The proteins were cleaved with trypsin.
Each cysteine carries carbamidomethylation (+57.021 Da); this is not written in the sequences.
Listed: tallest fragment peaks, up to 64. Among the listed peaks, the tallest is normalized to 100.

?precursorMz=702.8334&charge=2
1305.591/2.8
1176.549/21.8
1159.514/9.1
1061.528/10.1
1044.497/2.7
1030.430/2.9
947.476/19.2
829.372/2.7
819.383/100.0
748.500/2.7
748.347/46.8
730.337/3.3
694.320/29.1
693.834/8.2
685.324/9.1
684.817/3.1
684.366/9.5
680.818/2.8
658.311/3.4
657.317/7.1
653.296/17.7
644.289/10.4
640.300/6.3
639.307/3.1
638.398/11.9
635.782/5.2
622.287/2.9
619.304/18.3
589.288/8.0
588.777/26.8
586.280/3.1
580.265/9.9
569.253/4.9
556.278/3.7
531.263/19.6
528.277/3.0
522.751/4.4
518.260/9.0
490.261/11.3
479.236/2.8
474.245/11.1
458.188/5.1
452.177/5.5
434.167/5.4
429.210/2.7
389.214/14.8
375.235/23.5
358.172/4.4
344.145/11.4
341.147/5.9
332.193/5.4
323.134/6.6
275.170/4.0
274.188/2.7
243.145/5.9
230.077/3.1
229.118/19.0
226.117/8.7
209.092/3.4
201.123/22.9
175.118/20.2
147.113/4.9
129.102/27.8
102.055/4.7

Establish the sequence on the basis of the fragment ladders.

The precursor's neutral mass is 1403.652 Da, given m/z 702.8334 and charge 2+.

Reading from the C-terminal end, the y series starts at water plus a proton (19.018):
y1 175.118: +156.100 = R
y2 274.188: +99.070 = V
y3 375.235: +101.047 = T
y4 490.261: +115.026 = D
y5 619.304: +129.043 = E
y6 748.347: +129.043 = E
y7 819.383: +71.036 = A
y8 947.476: +128.093 = K
y9 1061.528: +114.052 = N
y10 1176.549: +115.021 = D
y11 1305.591: +129.042 = E
End of the y ladder to MH+: 99.07 = V

Take a proton (1.007) as the start and read the b series from the N-terminus:
b2 229.118: +228.111 = possibly D + L/I, or E + V, or M + P (order not shown)
b3 344.145: +115.027 = D
b4 458.188: +114.043 = N
b5 586.280: +128.092 = K
b6 657.317: +71.037 = A
b(n) 1030.430: +373.113 = an unresolved gap
Last b -> MH+ - H2O (whole peptide): 356.22 = an unresolved gap

The matched sequence, VEDNKAEEDTVR, has a theoretical mass of 1403.653 Da.

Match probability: 99%
Annotated peaks: 102.055 is E immonium, 175.118 is y1, 201.123 is a2, 229.118 is b2, 230.077 is internal DN, 243.145 is internal NK, 274.188 is y2, 344.145 is b3, 358.172 is internal DNK, 375.235 is y3, 429.210 is internal DNKA, 458.188 is b4, 474.245 is y8++, 490.261 is y4, 522.751 is y9-NH3++, 531.263 is y9++, 569.253 is b5-NH3, 580.265 is y10-NH3++, 586.280 is b5, 588.777 is y10++, 619.304 is y5, 639.307 is b6-H2O, 640.300 is b6-NH3, 644.289 is y11-H2O++, 653.296 is y11++, 657.317 is b6, 693.834 is precursor-H2O++, 694.320 is precursor-NH3++, 730.337 is y6-H2O, 748.347 is y6, 819.383 is y7, 947.476 is y8, 1030.430 is b9, 1044.497 is y9-NH3, 1061.528 is y9, 1159.514 is y10-NH3, 1176.549 is y10, 1305.591 is y11